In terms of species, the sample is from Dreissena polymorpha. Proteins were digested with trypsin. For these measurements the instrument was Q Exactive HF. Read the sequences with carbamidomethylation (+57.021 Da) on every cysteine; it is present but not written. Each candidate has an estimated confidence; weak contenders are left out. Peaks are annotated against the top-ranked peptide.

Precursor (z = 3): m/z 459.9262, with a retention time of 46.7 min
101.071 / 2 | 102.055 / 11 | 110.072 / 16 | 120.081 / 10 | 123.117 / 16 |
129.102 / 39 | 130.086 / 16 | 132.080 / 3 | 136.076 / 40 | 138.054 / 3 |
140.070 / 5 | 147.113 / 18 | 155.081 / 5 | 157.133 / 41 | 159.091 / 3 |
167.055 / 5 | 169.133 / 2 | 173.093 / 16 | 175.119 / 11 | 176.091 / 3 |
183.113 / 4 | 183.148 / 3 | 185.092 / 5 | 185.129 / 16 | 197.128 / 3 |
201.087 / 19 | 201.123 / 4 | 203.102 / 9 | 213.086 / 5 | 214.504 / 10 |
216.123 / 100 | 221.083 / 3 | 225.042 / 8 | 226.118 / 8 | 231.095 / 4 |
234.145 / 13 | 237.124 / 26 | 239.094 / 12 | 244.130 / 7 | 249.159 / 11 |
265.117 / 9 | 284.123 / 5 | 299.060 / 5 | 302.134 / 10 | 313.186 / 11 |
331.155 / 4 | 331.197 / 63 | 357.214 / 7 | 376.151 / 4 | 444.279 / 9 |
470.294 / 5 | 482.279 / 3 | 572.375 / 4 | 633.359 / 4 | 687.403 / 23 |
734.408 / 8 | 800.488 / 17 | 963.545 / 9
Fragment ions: {"y1": 147.113, "y2": 234.145, "y3": 331.197, "y4": 444.279, "y5": 572.375, "y6": 687.403, "y7": 800.488, "y8": 963.545, "y8²⁺": 482.279, "b2": 185.129, "y1-H2O": 129.102, "y1-NH3": 130.086, "y3-H2O": 313.186, "a2": 157.133, "int AET-H2O": 284.123, "int AET": 302.134, "int IDK": 357.214, "int IDKL": 470.294, "Imm-E": 102.055, "Imm-Y": 136.076}
Ranking:
- LAETYIDKLPSK: 0.99
Mods: none | Calculated mass: 1376.7551 Da | Matched intensity: 49% | Cleavages seen: 9 of 11 | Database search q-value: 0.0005 | Neutral mass: 1376.757 Da | Residues whose order the peaks leave open: L1-A2, E3-T4